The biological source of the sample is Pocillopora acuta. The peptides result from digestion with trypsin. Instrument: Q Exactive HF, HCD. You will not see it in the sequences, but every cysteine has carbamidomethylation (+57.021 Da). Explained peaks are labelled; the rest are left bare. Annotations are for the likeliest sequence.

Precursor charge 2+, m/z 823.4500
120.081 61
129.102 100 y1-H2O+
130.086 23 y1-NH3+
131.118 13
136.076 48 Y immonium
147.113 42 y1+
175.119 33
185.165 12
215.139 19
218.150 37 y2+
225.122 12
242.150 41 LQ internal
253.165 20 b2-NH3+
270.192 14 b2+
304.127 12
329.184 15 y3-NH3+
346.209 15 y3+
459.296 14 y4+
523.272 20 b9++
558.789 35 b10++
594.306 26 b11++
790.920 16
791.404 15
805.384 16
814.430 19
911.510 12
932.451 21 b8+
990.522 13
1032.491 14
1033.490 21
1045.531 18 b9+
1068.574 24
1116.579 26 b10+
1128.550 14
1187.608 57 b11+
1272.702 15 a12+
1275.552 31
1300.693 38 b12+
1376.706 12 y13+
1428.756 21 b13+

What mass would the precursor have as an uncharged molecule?
The calculation (m/z − 1.00728) × 2 returns 1644.885 Da.

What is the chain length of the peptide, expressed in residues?
It contains 15 residues.

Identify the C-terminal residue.
Lysine (K).

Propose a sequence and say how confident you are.
IRPEYGSELAALQAK 99%

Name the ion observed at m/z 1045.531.
At m/z 1045.531: b9+, corresponding to the first 9 residues (IRPEYGSEL), charge 1+.

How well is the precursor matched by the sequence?
Computed m/z 823.4490, giving +1.2 ppm error.